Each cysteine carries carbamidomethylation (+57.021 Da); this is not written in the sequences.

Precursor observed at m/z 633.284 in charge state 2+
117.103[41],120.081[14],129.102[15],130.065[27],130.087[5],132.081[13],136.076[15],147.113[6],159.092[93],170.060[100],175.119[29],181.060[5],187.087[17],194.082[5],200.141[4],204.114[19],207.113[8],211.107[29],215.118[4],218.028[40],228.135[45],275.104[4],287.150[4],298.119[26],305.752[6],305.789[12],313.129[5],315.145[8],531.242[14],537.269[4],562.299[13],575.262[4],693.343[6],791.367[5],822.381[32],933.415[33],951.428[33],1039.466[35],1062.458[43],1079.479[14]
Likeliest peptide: WQEEME[Dehydrated]LYR
How sure: fairly high
Modified residues: dehydration on E6; Molecular formula: C57H80N14O17S; Monoisotopic mass: 1264.5547 Da; Bonds covered: 6 of 8; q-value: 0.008; Protein match: Apolipoprotein A-I (APOA1, P02647); Location: 132-140; Protein's organism: Homo sapiens; Order taken from the database: E6-Y8
Fragment matches:
imm. Y	136.076
imm. W	159.092
y(1)	175.119
a(2)	287.150
b(2)-17	298.119
b(2)	315.145
y(8)-18^2	531.242
y(4)	562.299
y(5)	693.343
y(6)	822.381
y(7)-18	933.415
y(7)	951.428
y(8)-17	1062.458
y(8)	1079.479

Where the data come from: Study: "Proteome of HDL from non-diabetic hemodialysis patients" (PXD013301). This sample is of Homo sapiens origin. Sample details: material: HDL from plasma; clinical group: healthy control (potential kidney donor). Proteolytic enzyme: trypsin. Instrument for these spectra: Q Exactive.